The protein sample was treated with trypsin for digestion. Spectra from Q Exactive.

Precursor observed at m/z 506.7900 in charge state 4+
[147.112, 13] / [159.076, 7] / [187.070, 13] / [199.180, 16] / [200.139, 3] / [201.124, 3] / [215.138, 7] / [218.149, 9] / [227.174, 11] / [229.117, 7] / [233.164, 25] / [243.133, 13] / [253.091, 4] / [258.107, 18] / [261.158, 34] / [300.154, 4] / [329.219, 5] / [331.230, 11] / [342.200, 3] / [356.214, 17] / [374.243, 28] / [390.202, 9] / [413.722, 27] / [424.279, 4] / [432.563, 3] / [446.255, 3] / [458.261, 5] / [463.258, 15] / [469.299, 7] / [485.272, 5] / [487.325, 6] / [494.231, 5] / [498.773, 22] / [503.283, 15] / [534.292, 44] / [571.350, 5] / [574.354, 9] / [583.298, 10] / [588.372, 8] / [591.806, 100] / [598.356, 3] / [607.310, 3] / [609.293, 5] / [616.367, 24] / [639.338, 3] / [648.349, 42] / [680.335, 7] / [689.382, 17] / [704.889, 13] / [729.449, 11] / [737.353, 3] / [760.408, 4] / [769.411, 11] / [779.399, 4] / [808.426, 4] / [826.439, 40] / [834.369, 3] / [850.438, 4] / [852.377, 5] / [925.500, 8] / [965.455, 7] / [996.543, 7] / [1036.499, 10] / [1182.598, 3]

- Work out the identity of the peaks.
  y1 +K	147.112
y2 +A	218.149
y3 +L	331.230
y4 +D	446.255
y5 +K	574.354
y6 +D	689.382
y7 +H	826.439
y7²⁺	413.722
y8 +V	925.500
y8²⁺	463.258
y9 +A	996.543
y9²⁺	498.773
y10²⁺ +A	534.292
y11 +D	1182.598
y11²⁺	591.806
y12²⁺ +L	648.349
y12³⁺	432.563
y13²⁺ +L	704.889
y14²⁺ +E	769.411
b2 +LF	261.158
b3 +L	374.243
b4 +L	487.325
b5 +E	616.367
b6 +L	729.449
y2-H2O	200.139
y2-NH3	201.124
y7-H2O	808.426
y11-NH3²⁺	583.298
y12-H2O²⁺	639.338
y14-H2O²⁺	760.408
b5-H2O	598.356
a2	233.164
a5	588.372
int DA-CO	159.076
int DA	187.070
int LL-CO	199.180
int LE-CO	215.138
int LL	227.174
int LD	229.117
int LE	243.133
int HD	253.091
int DAA	258.107
int LDA	300.154
int LLD	342.200
int LLE	356.214
int LLEL	469.299
int FLLE	503.283

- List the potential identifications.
  LFLLELLDAAVHDKDLAK
Certainty: 99%